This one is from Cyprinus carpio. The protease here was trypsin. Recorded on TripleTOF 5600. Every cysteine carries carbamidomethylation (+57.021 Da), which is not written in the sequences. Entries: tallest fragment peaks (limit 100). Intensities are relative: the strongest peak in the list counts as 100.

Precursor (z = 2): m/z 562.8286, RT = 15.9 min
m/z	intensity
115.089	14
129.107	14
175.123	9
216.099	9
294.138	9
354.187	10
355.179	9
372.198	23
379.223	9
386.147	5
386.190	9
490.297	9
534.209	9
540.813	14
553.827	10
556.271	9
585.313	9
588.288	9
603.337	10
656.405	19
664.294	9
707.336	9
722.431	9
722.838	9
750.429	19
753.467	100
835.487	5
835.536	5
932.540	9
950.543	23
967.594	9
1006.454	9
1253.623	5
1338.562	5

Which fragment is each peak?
{"b2+": 216.099, "b3-H2O+": 354.187, "b3-NH3+": 355.179, "b3+": 372.198, "p-H2O++": 553.827, "y6+": 656.405, "a7+": 722.431, "b7+": 750.429, "y7+": 753.467, "b9-H2O+": 932.540, "b9+": 950.543}

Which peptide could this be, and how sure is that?
TNRPPLALSR
Match probability: 0.99

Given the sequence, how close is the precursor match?
The theoretical m/z is 562.8304, which gives an error of -3.1 ppm.

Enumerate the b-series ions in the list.
b2, b3, b7 and b9.

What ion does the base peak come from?
The identity of the m/z 753.467 peak is y7+: the last 7 residues (PPLALSR), charge 1+.

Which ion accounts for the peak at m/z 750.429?
m/z 750.429 is identified as b7+, representing the first 7 residues (TNRPPLA), charge 1+.